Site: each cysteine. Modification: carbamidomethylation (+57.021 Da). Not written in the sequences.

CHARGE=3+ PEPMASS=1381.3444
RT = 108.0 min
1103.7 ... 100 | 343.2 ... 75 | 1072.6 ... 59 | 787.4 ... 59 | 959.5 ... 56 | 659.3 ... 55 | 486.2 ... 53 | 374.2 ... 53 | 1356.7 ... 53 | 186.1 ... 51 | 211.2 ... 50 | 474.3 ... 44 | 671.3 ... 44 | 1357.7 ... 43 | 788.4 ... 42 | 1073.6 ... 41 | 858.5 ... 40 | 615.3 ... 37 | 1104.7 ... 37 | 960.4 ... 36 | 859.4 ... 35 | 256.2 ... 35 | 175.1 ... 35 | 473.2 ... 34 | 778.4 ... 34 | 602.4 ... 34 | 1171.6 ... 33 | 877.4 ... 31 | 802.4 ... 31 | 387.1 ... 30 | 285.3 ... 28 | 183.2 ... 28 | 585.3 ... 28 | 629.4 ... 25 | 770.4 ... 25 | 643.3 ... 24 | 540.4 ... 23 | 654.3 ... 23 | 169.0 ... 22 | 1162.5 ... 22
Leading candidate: VGVPIYVEEAVLAEAGLLIPDENDEEESGTVREDEVEK, low, 60%
Fragment annotation: 256.2 is b3; 629.4 is b6; 1103.7 is y19++

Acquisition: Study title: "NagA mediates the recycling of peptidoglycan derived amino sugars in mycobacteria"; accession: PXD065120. Sample origin: Mycolicibacterium smegmatis. Recorded for this sample: material: whole cells; medium: Middlebrook 7H9; time: mid-exponential phase (OD600 0.8); genotype: nagA deletion mutant. Digestion of the proteins employed trypsin. MS used: Orbitrap Fusion. Expect fragment mass errors of up to 0.5 m/z.